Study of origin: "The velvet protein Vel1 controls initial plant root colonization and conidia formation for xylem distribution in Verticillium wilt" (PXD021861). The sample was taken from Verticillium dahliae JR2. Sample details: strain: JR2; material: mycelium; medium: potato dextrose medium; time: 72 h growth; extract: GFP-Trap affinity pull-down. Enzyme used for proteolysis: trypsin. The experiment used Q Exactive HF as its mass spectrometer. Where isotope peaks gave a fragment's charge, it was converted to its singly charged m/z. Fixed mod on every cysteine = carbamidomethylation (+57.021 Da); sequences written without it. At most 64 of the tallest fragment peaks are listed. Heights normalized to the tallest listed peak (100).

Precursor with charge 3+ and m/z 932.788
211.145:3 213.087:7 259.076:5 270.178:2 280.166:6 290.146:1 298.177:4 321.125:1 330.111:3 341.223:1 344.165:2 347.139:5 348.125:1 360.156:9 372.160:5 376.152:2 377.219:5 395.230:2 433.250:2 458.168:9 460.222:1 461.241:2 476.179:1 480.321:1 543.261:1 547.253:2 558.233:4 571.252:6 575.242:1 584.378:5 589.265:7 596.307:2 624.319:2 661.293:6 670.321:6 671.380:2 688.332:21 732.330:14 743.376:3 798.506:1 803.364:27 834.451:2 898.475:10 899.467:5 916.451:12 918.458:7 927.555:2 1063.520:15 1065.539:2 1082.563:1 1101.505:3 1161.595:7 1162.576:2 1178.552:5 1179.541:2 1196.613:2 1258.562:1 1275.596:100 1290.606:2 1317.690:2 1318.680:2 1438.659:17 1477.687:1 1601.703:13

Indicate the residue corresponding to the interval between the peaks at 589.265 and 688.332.
Observed 99.067, residue mass 99.068, matched to valine (V).

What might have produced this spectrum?
EM(+15.99)AQIVPLPSIYYPDFIAANQEDR
Est. probability: 99%

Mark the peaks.
290.146 is y2 | 547.253 is y4 | 661.293 is y5 | 732.330 is y6 | 803.364 is y7 | 916.451 is y8 | 1063.520 is y9 | 1178.552 is y10 | 1275.596 is y11 | 1438.659 is y12 | 1601.703 is y13 | 348.125 is b3 | 476.179 is b4 | 589.265 is b5 | 688.332 is b6 | 898.475 is b8 | 1082.563 is b10 | 1258.562 is y11-NH3 | 213.087 is b2-CH4SO | 259.076 is b2-H2O | 330.111 is b3-H2O | 458.168 is b4-H2O | 571.252 is b5-H2O | 670.321 is b6-H2O | 1065.539 is b10-NH3 | 211.145 is int(PL) | 280.166 is int(LPS-H2O) | 298.177 is int(LPS) | 347.139 is int(M(+15.99)AQ) | 360.156 is int(PDF) | 376.152 is int(YPD) | 395.230 is int(PLPS) | 460.222 is int(M(+15.99)AQI) | 461.241 is int(PSIY) | 671.380 is int(PLPSIY)

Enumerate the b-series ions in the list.
b3, b4, b5, b6, b8 and b10.

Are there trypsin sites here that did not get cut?
None were missed.

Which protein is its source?
inositol-3-phosphate synthase (BJF96_g7041, A0AA45AJT6), residues 197 to 220; it is shared, with other genes numbering 1.

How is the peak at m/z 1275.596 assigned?
The m/z 1275.596 peak is y11, meaning the last 11 residues (PDFIAANQEDR), charge 1+.